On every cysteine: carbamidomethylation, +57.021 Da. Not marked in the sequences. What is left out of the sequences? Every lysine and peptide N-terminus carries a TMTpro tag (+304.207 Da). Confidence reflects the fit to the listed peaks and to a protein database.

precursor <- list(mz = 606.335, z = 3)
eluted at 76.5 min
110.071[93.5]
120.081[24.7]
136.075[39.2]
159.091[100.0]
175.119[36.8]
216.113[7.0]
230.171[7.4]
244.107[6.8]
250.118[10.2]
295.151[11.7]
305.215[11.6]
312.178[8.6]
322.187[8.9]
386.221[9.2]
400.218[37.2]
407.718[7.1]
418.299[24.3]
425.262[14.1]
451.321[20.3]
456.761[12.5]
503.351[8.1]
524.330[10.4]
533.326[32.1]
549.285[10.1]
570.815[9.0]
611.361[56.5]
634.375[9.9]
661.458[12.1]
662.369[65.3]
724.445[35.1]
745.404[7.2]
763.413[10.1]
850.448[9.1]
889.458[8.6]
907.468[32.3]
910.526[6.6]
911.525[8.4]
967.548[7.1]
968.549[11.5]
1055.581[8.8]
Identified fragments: y1 at 175.119 | y2 at 312.178 | y3 at 425.262 | y4 at 524.330 | y5 at 611.361 | y6 at 724.445 | y7 at 910.526 | y8 at 967.548 | b1 at 418.299 | b2 at 533.326 | b3 at 662.369 | b4 at 763.413 | b5 at 850.448 | b6 at 907.468 | y2-NH3 at 295.151 | b4-H2O at 745.404 | b6-H2O at 889.458 | a3 at 634.375 | internal GW-CO at 216.113 | internal GW at 244.107 | immonium H at 110.071 | immonium W at 159.091 | whole tag at 305.215
Candidate: LDETSGWLSVLHR - very strong
Mods: only the fixed ones
Calculated monoisotopic mass: 1815.9804 Da
Matched intensity: 71%
Organism: Homo sapiens

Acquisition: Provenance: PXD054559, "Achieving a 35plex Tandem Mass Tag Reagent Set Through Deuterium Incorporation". Species of origin: Homo sapiens. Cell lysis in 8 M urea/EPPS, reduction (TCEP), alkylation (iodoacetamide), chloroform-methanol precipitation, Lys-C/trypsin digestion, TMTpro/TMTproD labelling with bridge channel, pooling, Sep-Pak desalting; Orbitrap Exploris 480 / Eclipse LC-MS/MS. Experimental condition: material: cells. The digesting enzyme was trypsin. Fragmentation used: HCD.